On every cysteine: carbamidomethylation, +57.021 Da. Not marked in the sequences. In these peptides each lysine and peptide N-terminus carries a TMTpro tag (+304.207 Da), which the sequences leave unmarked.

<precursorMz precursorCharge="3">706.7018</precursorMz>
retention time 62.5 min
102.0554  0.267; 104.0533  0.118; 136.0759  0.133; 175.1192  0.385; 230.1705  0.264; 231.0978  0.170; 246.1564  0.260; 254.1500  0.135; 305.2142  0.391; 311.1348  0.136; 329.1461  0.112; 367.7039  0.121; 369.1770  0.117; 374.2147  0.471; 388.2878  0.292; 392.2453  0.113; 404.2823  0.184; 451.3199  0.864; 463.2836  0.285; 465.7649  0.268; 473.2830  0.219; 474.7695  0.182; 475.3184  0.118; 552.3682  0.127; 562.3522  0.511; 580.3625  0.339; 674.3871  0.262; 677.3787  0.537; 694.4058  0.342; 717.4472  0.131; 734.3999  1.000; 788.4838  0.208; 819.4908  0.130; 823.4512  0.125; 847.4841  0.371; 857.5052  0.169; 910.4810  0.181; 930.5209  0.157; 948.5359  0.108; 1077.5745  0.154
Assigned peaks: y1 at 451.32 | y2 at 580.36 | y3 at 694.41 | y4 at 823.45 | y5 at 910.48 | b1 at 392.25 | b2 at 463.28 | b3 at 562.35 | b4 at 677.38 | b5 at 734.40 | b6 at 847.48 | b7 at 948.54 | b8 at 1077.57 | b7-H2O at 930.52 | a6 at 819.49 | internal TE at 231.10 | imm E at 102.06 | imm M at 104.05 | whole tag at 305.21
Hits:
1. SAVDGLTEMSENEK [0.99]
Formula: C76[13C]14H150N18[15N]4O33S | Mass error: +1.3 ppm | Matched intensity: 59% | Bonds covered: 13 of 13 | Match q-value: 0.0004 | Observed mass: 2117.084 Da

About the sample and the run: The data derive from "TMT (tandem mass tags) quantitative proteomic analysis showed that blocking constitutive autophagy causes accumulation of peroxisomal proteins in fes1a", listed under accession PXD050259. The sample under study is from Arabidopsis thaliana. Nine-day-old seedlings were lysed in SDT buffer, digested with trypsin by FASP, and 100 µg peptides per sample were TMT-labelled. The pooled peptides were fractionated and analysed by LC-MS/MS on a Q Exactive HF. Conditions of this sample: material: seedlings; medium: MS solid medium. Proteins were proteolysed with trypsin. Note that the data were acquired on Q Exactive HF with HCD fragmentation.